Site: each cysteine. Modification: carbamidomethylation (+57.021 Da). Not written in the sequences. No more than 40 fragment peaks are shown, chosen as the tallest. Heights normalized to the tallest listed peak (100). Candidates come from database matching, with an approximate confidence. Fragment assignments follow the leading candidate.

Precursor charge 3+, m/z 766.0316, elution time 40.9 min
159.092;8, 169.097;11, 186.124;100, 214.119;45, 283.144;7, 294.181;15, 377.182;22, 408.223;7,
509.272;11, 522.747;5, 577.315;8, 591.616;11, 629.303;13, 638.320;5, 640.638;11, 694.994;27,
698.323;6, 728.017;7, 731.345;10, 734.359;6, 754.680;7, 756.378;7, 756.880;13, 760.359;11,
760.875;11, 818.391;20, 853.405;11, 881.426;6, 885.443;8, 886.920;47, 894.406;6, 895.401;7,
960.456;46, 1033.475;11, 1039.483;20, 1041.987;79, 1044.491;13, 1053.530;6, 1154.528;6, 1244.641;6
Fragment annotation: 159.092: Imm-W | 186.124: a2 | 214.119: b2 | 294.181: y2 | 377.182: b3 | 408.223: y3 | 509.272: y4 | 629.303: b10^2 | 638.320: y5 | 640.638: y15^3 | 694.994: y16^3 | 728.017: y17^3 | 760.359: prec-17^3 | 760.875: y12^2 | 818.391: y13^2 | 853.405: y7 | 886.920: y14^2 | 894.406: b14^2 | 960.456: y15^2 | 1033.475: y16-17^2 | 1039.483: y8 | 1041.987: y16^2
Potential peptides:
* NVYFHDRPIDWSQETNFK [0.99]
Modified residues: none | Elemental formula: C105H146N28O31 | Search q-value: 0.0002 | Protein: Carboxylic ester hydrolase (PSYICH_LOCUS8688, A0A9P0CQY3) | Neutral mass: 2295.073 Da | Order taken from the database: R7-D10, S12-Q13, F17-K18

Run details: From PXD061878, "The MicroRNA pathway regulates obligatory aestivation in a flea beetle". In terms of species, the sample is from Psylliodes chrysocephalus. Conditions of this sample: material: whole body, adult females (pool of 4). The digest was prepared with trypsin. Instrument and fragmentation method: Q Exactive, HCD.